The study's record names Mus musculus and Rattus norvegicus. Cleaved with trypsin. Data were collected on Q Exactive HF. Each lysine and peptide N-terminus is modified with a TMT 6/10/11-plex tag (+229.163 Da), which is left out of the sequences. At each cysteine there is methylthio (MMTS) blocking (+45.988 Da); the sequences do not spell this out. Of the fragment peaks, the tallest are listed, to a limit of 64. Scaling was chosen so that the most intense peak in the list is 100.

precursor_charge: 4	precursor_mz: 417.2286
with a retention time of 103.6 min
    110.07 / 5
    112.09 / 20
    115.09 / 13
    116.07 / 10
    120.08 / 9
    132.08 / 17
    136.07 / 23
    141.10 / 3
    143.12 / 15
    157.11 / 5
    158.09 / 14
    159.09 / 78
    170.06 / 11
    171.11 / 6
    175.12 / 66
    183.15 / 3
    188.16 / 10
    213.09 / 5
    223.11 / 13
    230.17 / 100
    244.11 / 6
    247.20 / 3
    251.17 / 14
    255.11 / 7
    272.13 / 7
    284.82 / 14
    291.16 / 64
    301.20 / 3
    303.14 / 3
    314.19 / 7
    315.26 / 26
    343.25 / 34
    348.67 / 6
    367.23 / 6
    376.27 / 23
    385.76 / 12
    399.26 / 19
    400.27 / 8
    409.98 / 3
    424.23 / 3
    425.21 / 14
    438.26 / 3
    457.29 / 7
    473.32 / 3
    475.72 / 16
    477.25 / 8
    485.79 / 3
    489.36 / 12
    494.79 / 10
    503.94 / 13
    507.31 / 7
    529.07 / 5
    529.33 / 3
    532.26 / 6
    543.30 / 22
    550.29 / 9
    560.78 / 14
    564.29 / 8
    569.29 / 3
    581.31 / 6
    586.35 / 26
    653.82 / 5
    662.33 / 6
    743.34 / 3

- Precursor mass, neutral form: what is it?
  The neutral mass is 1664.885 Da, from (m/z − 1.00728) × 4.

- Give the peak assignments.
  whole tag = 230.17 | Imm-W = 159.09 | y1 = 175.12 | y4(2+) = 291.16 | b1 = 343.25 | b3 = 586.35 | a1 = 315.26 | Imm-Y = 136.07 | b7(2+) = 543.30 | Imm-R-17 = 112.09 | y7-17(2+) = 475.72 | int GI-28 = 143.12 | y1-17 = 158.09 | y6(3+) = 284.82 | y9-17(2+) = 560.78 | y4-17 = 564.29 | y3-17 = 477.25 | y2-17 = 314.19 | int DR = 272.13 | y8-17(2+) = 532.26 | y4 = 581.31 | y5(2+) = 348.67 | y10(2+) = 662.33 | int GI = 171.11 | int WG = 244.11 | y10-17(2+) = 653.82 | y1-18 = 157.11 | b2 = 529.33 | b6(2+) = 485.79 | y9(2+) = 569.29

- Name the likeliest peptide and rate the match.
  LWGIDRDSYRR (99%)